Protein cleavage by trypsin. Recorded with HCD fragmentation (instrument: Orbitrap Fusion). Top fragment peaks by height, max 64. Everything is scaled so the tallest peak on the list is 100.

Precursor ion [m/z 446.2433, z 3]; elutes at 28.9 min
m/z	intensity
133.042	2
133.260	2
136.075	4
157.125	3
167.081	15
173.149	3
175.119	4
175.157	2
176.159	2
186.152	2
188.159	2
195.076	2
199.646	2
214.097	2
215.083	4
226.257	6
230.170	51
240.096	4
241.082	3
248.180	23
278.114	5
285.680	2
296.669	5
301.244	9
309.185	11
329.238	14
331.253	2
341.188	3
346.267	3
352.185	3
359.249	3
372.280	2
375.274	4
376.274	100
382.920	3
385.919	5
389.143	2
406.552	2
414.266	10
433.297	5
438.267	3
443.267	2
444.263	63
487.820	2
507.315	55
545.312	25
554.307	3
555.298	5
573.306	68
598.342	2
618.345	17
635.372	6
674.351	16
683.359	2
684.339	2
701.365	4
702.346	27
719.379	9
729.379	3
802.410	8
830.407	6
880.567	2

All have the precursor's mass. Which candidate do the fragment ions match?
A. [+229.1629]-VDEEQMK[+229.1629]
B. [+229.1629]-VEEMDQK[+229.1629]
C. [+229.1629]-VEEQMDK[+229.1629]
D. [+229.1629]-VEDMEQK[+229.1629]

A.

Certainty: firm
Fragment matches:
y1 +K[+229.1629]: 376.274
y2 +M: 507.315
y3 +Q: 635.372
b1 +[+229.1629]-V: 329.238
b2 +D: 444.263
b3 +E: 573.306
b4 +E: 702.346
b5 +Q: 830.407
y1-NH3: 359.249
y3-NH3: 618.345
b3-H2O: 555.298
b4-H2O: 684.339
a1: 301.244
a3: 545.312
a4: 674.351
a5: 802.410
tag ion: 230.170